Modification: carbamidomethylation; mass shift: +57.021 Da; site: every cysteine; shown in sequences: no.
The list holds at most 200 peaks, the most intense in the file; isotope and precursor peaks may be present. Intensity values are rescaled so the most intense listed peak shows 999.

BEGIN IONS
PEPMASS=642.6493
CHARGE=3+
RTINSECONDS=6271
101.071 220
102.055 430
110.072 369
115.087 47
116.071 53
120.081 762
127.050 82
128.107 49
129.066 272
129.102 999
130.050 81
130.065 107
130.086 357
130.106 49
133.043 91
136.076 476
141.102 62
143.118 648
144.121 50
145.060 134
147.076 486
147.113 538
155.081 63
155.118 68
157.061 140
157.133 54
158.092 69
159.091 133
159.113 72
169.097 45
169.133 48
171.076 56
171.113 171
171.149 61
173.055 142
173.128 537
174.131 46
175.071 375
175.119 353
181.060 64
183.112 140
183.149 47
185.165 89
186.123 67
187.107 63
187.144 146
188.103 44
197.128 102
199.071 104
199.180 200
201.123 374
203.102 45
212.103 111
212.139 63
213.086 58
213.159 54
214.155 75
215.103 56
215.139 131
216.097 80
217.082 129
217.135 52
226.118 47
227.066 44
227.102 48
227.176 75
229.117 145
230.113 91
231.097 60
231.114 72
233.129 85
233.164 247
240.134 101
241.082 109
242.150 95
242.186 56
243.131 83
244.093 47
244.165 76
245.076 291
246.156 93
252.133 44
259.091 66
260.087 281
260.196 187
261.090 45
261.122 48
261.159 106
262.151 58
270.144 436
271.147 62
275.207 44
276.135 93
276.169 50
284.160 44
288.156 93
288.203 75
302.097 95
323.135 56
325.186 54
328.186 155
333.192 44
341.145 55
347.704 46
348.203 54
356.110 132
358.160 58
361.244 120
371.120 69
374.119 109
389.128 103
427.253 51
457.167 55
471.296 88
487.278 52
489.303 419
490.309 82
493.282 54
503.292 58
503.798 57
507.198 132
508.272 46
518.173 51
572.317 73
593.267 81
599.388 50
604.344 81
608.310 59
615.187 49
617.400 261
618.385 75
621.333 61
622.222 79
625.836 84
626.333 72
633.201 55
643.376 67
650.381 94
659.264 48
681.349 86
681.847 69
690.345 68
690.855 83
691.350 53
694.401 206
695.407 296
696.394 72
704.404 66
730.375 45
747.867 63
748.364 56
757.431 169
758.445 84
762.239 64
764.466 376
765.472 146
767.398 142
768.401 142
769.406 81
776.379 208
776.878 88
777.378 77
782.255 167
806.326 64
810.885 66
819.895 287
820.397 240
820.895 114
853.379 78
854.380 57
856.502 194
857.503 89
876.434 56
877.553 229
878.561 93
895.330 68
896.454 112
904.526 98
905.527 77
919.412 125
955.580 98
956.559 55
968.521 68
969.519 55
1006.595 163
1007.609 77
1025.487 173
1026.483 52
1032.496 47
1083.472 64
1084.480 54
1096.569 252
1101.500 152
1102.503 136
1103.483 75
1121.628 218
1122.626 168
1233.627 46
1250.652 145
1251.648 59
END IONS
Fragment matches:
y_1 +K 147.11
y_2 +L 260.20
y_3 +T 361.24
y_5 +GA 489.30
y_6 +K 617.40
y_7 +F 764.47
y_8 +L 877.55
y_9 +E 1006.60
y_10 +D 1121.63
y_11 +E 1250.65
y_11++ 625.84
y_12++ +E 690.35
y_13++ +D 747.87
y_14++ +G 776.38
y_15++ +S 819.90
y_16++ +L 876.43
b_2 +SS 175.07
b_3 +L 288.16
y_1-H2O 129.10
y_1-NH3 130.09
y_2-H2O 242.19
y_5-H2O 471.30
y_6-H2O 599.39
y_11-NH3 1233.63
y_12-H2O++ 681.35
y_15-H2O++ 810.89
b_2-H2O 157.06
b_3-H2O 270.14
a_2 147.08
internal GAT-H2O 212.10
internal GAT 230.11
internal SGD 260.09
internal GDE 302.10
internal FKG 333.19
internal DEE-H2O 356.11
internal DEL 358.16
internal DEE 374.12
internal SGDE 389.13
immonium E 102.06
immonium F 120.08
internal SGD isotope 261.09
b_3-H2O isotope 271.15
y_5 isotope 490.31
y_11++ isotope 626.33
y_12-H2O++ isotope 681.85
y_13++ isotope 748.36
y_7 isotope 765.47
y_14++ isotope 776.88
y_14++ 2nd isotope 777.38
y_15++ isotope 820.40
y_15++ 2nd isotope 820.90
y_8 isotope 878.56
y_10 isotope 1122.63
y_11 isotope 1251.65
Peptide: SSLSGDEEDELFKGATLK
Probability: 99%
Also possible: none
PTMs: none; Chemical formula: C82H132N20O33; Calculated mass: 1924.9266 Da; Error: -0.3 ppm; Matched intensity: 41%; Protein match: FK506-binding protein 15 (FKBP15, Q5T1M5); Precursor neutral mass: 1924.926 Da; Order taken from the database: G14-A15

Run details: The origin of the sample is Homo sapiens. Recorded for this sample: material: peripheral blood mononuclear cells; treatment: inflammatory stimulation plus dexamethasone; extract: nuclear proteins; method: Q Exactive LC-MS/MS. Proteins were cut into peptides with trypsin. Method used for fragmentation: HCD.